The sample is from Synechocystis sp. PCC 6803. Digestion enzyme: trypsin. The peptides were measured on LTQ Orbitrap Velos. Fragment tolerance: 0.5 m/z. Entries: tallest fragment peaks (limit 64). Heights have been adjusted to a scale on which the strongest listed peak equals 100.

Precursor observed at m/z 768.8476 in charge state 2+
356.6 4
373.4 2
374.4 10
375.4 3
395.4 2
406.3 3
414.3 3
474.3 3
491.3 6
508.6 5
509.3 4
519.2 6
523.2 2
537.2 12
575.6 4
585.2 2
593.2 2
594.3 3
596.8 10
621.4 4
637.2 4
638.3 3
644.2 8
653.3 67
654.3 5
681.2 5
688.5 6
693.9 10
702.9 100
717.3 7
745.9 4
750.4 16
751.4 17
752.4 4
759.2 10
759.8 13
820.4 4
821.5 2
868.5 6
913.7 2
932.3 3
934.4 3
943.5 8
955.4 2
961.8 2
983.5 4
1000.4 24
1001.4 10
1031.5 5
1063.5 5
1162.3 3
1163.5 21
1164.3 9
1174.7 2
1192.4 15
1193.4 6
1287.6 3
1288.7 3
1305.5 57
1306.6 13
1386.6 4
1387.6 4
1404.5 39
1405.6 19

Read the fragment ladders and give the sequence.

The precursor appears at m/z 768.8476 with charge 2+; its neutral mass is 1535.681 Da.

Stepping through the y ions from the C-terminus, beginning from water plus a proton (19.018):
y 474.3: +455.3 = residues not identified by this step
y 717.3: +243.0 = perhaps D + K/Q, or E + N, or G + W, or R + S (order unknown)
y 943.5: +226.2 = perhaps E + P, or L/I + L/I (order unknown)
y 1000.4: +56.9 = G
y 1163.5: +163.1 = Y
From the end of the y ladder to the whole peptide (MH+): 373.2 = residues not identified by this step

b-ion ladder, read starting at the N-terminus, from a single proton (1.007):
b 537.2: +536.2 = residues not identified by this step
b 594.3: +57.1 = G
b 820.4: +226.1 = perhaps E + P, or L/I + L/I (order unknown)
b 934.4: +114.0 = N
b 1063.5: +129.1 = E
b 1192.4: +128.9 = E
b 1305.5: +113.1 = L/I
b 1404.5: +99.0 = V
From the end of the b ladder to the whole peptide (MH+, less water): 114.2 = N

These steps get as far as [373.2 Da]YG[226.1 Da]NEELVN, leaving the gaps open. Leu and Ile weigh the same, so both are written L.

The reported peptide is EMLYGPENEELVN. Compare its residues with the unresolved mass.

EML accounts for the 373.2 gap (calc. 373.167).
PE accounts for the 226.1 gap (calc. 226.095).
Calculated mass 1535.681 Da; observed 1535.681 Da.

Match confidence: 0.99
Fragment matches:
m/z 1305.5: b11
m/z 1404.5: b12
m/z 1000.4: y9
m/z 1163.5: y10
m/z 1405.6: b12 13C
m/z 1192.4: b10
m/z 1306.6: b11 13C
m/z 759.8: parent-H2O++
m/z 537.2: b4
m/z 1001.4: y9 13C
m/z 1164.3: y10 13C
m/z 943.5: y8
m/z 717.3: y6
m/z 1193.4: b10 13C
m/z 519.2: b4-H2O
m/z 1063.5: b9
m/z 1387.6: b12-NH3
m/z 1386.6: b12-H2O
m/z 820.4: b7
m/z 983.5: y9-NH3
m/z 1287.6: b11-H2O
m/z 474.3: y4
m/z 934.4: b8
m/z 1288.7: b11-H2O 13C
m/z 594.3: b5
m/z 585.2: y5-H2O
m/z 821.5: b7 13C